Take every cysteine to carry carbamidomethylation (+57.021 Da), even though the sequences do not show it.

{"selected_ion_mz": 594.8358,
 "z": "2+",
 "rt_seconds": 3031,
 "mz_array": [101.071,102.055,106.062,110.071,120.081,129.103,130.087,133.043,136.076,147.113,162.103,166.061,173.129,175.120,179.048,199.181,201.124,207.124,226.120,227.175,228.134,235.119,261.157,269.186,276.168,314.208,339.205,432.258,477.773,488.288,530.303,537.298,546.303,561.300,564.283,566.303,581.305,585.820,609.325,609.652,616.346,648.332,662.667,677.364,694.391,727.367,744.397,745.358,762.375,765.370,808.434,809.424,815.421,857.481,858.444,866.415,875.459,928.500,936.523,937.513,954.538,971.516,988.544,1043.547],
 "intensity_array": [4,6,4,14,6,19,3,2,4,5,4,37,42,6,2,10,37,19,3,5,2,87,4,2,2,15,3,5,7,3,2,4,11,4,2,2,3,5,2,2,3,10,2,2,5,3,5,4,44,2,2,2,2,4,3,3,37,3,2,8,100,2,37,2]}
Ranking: {"PHPLQQNLNK": "probable, 90%"}
Chemical formula: C52H85N17O15
Mass error: +13.4 ppm
Matched intensity: 47%
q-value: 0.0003
Observed mass: 1187.657 Da
Cleavage: one end was not made by the enzyme
Peak annotations: y1+ at 147.11; y2+ at 261.16; y4+ at 488.29; y5+ at 616.35; y6+ at 744.40; y7+ at 857.48; y8+ at 954.54; y8++ at 477.77; y9++ at 546.30; b2+ at 235.12; b7+ at 815.42; b8+ at 928.50; y1-H2O+ at 129.10; y1-NH3+ at 130.09; y6-NH3+ at 727.37; y8-NH3+ at 937.51; a2+ at 207.12; p-H2O++ at 585.82; int NL at 228.13; int PLQ at 339.21; int PLQQN at 581.31; int PLQQNL at 694.39; imm. Q at 101.07; imm. H at 110.07

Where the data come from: Experimental condition: material: tempeh; extract: SDS lysate, S-Trap tryptic peptides. The protein sample was treated with trypsin for digestion. Which instrument and fragmentation? Orbitrap Exploris 480 and HCD.